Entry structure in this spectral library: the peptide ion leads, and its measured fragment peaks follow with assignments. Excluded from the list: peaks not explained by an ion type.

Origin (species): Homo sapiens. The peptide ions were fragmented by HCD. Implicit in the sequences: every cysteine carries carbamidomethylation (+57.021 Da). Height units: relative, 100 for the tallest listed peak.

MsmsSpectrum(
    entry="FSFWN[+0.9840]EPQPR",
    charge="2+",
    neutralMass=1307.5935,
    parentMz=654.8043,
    mz_array=[120.081, 159.092, 175.119, 207.113, 217.097, 235.108, 272.170, 306.160, 334.153, 364.164, 464.222, 497.283, 529.237, 626.327, 741.351, 927.432, 1074.491],
    intensity_array=[100, 30, 12, 12, 5, 10, 11, 5, 15, 5, 6, 29, 5, 20, 37, 22, 5],
    label=["Imm-F", "Imm-W", "y1", "a2", "b2-H2O", "b2", "y2", "int. FW-CO", "int. FW", "b3-H2O", "y7 2+", "y4", "y8-NH3 2+", "y5", "y6", "y7", "y8"]
)
Estimated confidence: 0.99

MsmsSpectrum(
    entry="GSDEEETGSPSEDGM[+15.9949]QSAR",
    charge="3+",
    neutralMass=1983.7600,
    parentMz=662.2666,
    mz_array=[145.062, 157.099, 175.120, 185.094, 333.190, 429.164, 461.248, 515.238, 538.232, 547.235, 581.747, 590.750, 665.309, 780.335, 909.378, 996.410],
    intensity_array=[6, 5, 5, 6, 10, 11, 9, 11, 15, 100, 8, 9, 36, 29, 14, 28],
    label=["b2", "int. SP-CO", "y1", "int. SP", "y3", "int. PSED", "y4", "y10-CH4SO 2+", "y10-H2O 2+", "y10 2+", "y11-H2O 2+", "y11 2+", "y6", "y7", "y8", "y9"]
)
Estimated confidence: 0.99

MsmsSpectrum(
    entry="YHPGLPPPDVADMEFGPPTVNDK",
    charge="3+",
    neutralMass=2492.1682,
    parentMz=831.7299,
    mz_array=[120.081, 262.140, 301.129, 310.139, 376.183, 385.706, 407.192, 412.219, 475.251, 487.742, 506.261, 537.274, 540.294, 568.288, 624.297, 630.306, 665.341, 673.351, 695.828, 760.344, 770.404, 827.425, 963.455, 1073.541, 1103.536, 1259.606],
    intensity_array=[8, 15, 37, 7, 19, 26, 18, 8, 11, 10, 9, 12, 8, 48, 11, 26, 13, 20, 10, 13, 100, 78, 7, 8, 20, 14],
    label=["Imm-F", "y2", "b2", "int. PPD", "y3", "y7 2+", "int. PPPD", "int. PTVN", "y4", "b9 2+", "int. PPPDV", "b10 2+", "a5", "b5", "int. PPTVND", "b12 2+", "b6", "y6", "b13 2+", "b14 2+", "y7", "y8", "y18 2+", "b10", "y10", "b12"]
)
Estimated confidence: 0.99

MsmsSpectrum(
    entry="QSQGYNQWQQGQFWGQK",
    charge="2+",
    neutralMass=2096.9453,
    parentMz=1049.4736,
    mz_array=[101.071, 120.081, 129.102, 130.086, 136.075, 147.113, 159.091, 186.087, 198.087, 216.098, 243.108, 258.144, 327.129, 332.193, 384.151, 443.206, 518.274, 665.341, 789.317, 793.404, 850.418, 961.451, 978.471, 1089.504],
    intensity_array=[64, 40, 90, 34, 52, 90, 44, 31, 31, 17, 13, 37, 36, 100, 66, 15, 64, 66, 35, 12, 79, 32, 39, 35],
    label=["a1", "Imm-F", "y1-H2O", "y1-NH3", "Imm-Y", "y1", "Imm-W", "int. QG", "b2-H2O", "b2", "int. NQ", "y2-NH3", "b3-NH3", "y3", "b4-NH3", "int. QWQ", "y4", "y5", "b7-NH3", "y6", "y7", "y8-NH3", "y8", "y9-NH3"]
)
Estimated confidence: 0.90